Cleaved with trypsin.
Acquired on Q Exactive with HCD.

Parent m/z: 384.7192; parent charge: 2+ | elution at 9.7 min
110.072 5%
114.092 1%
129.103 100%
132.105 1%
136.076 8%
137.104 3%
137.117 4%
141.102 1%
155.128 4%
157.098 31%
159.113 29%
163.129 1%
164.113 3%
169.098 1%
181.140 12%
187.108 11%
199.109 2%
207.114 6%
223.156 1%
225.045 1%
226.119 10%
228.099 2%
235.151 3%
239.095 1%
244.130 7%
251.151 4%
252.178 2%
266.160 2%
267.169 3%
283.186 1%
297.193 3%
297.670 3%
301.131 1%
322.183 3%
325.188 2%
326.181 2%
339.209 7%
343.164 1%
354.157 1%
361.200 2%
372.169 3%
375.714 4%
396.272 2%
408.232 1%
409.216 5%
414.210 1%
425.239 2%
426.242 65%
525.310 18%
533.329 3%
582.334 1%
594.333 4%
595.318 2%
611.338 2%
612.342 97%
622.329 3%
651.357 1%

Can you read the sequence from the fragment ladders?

Converting the precursor at m/z 384.7192 (2+) to neutral mass gives 767.424 Da.

y series read C-terminus first; origin at water plus a proton (19.018):
y1 181.140: +162.122 = R(+6.02)
y2 252.178: +71.038 = A
y3 339.209: +87.031 = S
y4 426.242: +87.033 = S
y5 525.310: +99.068 = V
y6 612.342: +87.032 = S
Taking the last y ion from MH+ leaves 156.09 = a gap consistent with R, or G + V

Series: b; read from: N-terminus; start: a proton (1.007):
b(n) 157.098: +156.091 = a gap consistent with R, or G + V
b(n) 244.130: +87.032 = S

These singly charged ions give only part of the sequence: [156.091 Da]SVSSAR(+6).

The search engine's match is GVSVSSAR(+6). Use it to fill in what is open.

GV accounts for the 156.091 gap (calc. 156.090).
Total: 767.423 Da calculated, 767.424 Da from the precursor.

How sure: confident
Matched peaks: 181.14 -> y1+; 252.18 -> y2+; 339.21 -> y3+; 426.24 -> y4+; 525.31 -> y5+; 612.34 -> y6+; 157.10 -> b2+; 244.13 -> b3+; 163.13 -> y1-H2O+; 164.11 -> y1-NH3+; 235.15 -> y2-NH3+; 322.18 -> y3-NH3+; 408.23 -> y4-H2O+; 409.22 -> y4-NH3+; 594.33 -> y6-H2O+; 595.32 -> y6-NH3+; 297.67 -> y6-H2O++; 226.12 -> b3-H2O+; 325.19 -> b4-H2O+; 129.10 -> a2+; 375.71 -> precursor-H2O++; 159.11 -> int(VS-CO); 169.10 -> int(VS-H2O); 187.11 -> int(VS)